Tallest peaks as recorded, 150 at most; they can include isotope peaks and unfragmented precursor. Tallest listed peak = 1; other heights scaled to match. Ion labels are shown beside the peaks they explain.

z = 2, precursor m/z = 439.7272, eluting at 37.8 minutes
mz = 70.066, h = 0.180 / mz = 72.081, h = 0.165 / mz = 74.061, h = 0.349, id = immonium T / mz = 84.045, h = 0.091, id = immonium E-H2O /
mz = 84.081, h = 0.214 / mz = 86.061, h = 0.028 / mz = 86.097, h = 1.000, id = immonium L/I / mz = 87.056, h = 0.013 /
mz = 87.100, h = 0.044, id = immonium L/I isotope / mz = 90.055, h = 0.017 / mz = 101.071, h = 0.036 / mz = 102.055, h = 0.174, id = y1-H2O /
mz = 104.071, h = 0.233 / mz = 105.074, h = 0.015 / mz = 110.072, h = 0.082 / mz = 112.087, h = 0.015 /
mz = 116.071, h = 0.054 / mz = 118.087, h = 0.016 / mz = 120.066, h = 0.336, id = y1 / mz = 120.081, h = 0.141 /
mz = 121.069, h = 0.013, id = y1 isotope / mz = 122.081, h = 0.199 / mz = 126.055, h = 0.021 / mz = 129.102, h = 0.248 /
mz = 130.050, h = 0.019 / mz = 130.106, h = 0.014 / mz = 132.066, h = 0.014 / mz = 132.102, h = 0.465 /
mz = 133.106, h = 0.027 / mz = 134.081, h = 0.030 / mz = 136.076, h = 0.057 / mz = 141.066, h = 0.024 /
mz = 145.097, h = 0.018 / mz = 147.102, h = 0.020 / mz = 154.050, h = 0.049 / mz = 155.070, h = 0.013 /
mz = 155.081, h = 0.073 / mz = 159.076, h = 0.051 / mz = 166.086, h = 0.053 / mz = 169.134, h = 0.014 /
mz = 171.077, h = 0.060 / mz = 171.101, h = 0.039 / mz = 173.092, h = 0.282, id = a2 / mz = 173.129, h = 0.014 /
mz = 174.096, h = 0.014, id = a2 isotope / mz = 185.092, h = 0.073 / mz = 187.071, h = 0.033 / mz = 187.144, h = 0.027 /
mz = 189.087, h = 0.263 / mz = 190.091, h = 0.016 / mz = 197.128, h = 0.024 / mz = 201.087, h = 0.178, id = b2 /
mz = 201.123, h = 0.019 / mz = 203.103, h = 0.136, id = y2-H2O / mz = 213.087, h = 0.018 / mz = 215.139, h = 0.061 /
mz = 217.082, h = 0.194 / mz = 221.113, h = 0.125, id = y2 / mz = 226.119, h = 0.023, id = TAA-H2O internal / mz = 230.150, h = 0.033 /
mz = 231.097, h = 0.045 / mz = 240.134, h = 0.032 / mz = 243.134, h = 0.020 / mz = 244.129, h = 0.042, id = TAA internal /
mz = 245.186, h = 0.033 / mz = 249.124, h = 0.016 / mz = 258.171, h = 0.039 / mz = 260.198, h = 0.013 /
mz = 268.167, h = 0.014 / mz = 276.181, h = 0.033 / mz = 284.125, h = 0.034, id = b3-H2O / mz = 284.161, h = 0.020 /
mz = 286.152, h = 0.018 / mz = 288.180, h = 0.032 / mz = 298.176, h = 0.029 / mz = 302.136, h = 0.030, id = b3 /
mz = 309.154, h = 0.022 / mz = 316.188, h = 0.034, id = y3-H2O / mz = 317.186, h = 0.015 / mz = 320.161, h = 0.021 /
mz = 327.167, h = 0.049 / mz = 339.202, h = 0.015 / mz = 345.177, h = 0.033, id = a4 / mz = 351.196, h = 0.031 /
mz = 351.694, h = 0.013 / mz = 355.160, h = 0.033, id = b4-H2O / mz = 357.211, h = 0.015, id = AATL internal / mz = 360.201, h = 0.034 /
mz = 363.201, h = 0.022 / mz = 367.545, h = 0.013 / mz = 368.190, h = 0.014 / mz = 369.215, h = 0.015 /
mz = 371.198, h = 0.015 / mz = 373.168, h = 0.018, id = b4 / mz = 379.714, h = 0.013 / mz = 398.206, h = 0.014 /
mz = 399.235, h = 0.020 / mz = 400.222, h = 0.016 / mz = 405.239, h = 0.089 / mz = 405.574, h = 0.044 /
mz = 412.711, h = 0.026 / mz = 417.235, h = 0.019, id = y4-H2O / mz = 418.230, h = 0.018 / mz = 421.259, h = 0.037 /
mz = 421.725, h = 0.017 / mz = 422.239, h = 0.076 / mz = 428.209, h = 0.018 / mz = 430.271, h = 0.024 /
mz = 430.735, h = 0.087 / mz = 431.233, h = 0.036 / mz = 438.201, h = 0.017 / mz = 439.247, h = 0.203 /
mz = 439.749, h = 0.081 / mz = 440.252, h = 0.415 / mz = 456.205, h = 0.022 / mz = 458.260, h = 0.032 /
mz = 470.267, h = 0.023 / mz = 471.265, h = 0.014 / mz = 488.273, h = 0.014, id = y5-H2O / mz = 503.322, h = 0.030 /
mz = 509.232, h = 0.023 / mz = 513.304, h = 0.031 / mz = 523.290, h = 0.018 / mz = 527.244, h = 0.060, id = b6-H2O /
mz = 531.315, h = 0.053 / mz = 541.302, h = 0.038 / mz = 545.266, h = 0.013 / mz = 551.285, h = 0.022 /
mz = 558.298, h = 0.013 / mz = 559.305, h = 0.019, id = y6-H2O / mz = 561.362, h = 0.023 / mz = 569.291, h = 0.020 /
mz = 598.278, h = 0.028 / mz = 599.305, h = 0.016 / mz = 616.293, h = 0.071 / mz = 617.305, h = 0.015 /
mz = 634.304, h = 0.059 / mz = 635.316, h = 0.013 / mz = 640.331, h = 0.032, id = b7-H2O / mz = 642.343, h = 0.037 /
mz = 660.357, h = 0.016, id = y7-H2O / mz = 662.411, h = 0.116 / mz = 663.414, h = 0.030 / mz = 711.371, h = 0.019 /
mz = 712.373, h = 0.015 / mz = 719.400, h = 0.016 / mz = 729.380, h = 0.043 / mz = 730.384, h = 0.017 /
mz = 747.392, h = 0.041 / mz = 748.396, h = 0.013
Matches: {"AETAATLTT": 0.95}
PTMs: none; Calculated monoisotopic mass: 877.4393 Da; Matched intensity: 33%; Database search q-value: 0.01; Protein's organism: Homo sapiens; Order taken from the database: A1-E2, A5-L7

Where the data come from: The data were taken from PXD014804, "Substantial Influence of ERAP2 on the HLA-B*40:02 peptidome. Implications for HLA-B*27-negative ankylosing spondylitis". The sample under study is from Homo sapiens. These peptides were analyzed without prior protease digestion. Fragmentation was carried out by HCD, with Q Exactive as the instrument.